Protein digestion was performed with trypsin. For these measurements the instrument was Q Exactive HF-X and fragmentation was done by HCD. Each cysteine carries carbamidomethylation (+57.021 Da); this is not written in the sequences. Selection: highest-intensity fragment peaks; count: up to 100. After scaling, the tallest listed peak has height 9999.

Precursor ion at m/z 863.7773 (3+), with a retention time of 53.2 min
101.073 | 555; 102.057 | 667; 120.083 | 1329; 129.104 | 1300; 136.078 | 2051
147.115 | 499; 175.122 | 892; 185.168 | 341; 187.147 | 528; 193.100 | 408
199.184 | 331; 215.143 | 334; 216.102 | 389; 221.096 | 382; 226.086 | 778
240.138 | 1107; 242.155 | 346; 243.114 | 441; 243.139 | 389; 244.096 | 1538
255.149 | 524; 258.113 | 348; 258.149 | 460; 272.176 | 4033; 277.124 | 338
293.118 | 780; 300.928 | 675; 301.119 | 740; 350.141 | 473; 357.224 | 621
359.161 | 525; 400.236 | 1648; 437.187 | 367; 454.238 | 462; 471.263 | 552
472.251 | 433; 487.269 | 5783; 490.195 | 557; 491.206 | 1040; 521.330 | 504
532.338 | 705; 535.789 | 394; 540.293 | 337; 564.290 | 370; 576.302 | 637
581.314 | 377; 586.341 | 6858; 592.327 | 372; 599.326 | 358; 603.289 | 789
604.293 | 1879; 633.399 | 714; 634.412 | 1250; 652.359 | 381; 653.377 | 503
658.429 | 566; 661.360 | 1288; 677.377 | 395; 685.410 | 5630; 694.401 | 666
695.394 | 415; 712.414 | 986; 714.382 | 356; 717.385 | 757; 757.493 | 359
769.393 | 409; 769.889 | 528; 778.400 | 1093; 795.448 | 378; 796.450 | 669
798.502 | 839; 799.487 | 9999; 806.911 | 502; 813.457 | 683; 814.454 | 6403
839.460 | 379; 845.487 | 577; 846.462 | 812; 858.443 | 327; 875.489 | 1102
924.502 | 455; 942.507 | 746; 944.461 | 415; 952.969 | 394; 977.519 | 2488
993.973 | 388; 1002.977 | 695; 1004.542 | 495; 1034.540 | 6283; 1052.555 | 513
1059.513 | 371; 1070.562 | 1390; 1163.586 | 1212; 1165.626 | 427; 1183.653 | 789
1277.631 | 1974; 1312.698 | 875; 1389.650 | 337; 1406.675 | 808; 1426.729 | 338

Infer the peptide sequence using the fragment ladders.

The neutral mass is 2588.310 Da for the 3+ precursor at m/z 863.7773.

y ions read from the C-terminal end; the starting point is water plus a proton (19.018):
y1 175.122: +156.104 = R
y2 272.176: +97.054 = P
y3 400.236: +128.060 = Q
y4 487.269: +87.033 = S
y5 586.341: +99.072 = V
y6 685.410: +99.069 = V
y7 814.454: +129.044 = E
y8 977.519: +163.065 = Y
y9 1034.540: +57.021 = G
y10 1163.586: +129.046 = E
y11 1277.631: +114.045 = N
y12 1406.675: +129.044 = E
Last y ion to MH+: 1182.64 = a gap, not read here

Starting from a proton (1.007), the b series reads from the N-terminus:
b2 258.149: +257.142 = a gap that may be E + K, or R + T (this step gives no order)
b4 471.263: +213.114 = a gap that may be G + R, or N + V (this step gives no order)
b5 599.326: +128.063 = Q
b6 712.414: +113.088 = L/I
b7 813.457: +101.043 = T
b8 942.507: +129.050 = E
b9 1070.562: +128.055 = Q
b10 1183.653: +113.091 = L/I
b11 1312.698: +129.045 = E
b12 1426.729: +114.031 = N

Partial sequence: [257.142 Da][213.114 Da]QLTEQLENEGYEVVSQPR. Mass does not tell L from I, so L stands for either.

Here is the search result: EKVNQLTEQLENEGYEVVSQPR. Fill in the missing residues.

257.142 = EK (calculated 257.138)
213.114 = VN (calculated 213.111)
The peptide's calculated mass is 2588.272 Da.

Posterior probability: 0.99
Fragment ions:
101.07	imm(Q)
102.06	a1
136.08	imm(Y)
175.12	y1
187.15	LT-CO internal
193.10	GY-CO internal
215.14	LT internal
216.10	SQ internal
221.10	GY internal
226.09	EN-H2O internal
240.14	b2-H2O
242.16	QL internal
243.11	NQ internal
243.14	LE internal
244.10	EN internal
255.15	y2-NH3
258.11	EQ internal
258.15	b2
272.18	y2
293.12	YE internal
301.12	NEG internal
350.14	EGY internal
359.16	TEQ internal
400.24	y3
454.24	b4-NH3
471.26	b4
472.25	QLTE internal
487.27	y4
535.79	b9(2+)
581.31	b5-H2O
586.34	y5
592.33	b10(2+)
599.33	b5
685.41	y6
694.40	b6-H2O
712.41	b6
769.39	b13-H2O(2+)
769.89	b13-H2O(2+)+i
778.40	b13(2+)
795.45	b7-H2O
796.45	y7-H2O
806.91	b14(2+)
813.46	b7
814.45	y7
942.51	b8
952.97	b16(2+)
977.52	y8
1034.54	y9
1052.56	b9-H2O
1070.56	b9
1163.59	y10
1183.65	b10
1277.63	y11
1312.70	b11
1389.65	y12-NH3
1406.68	y12
1426.73	b12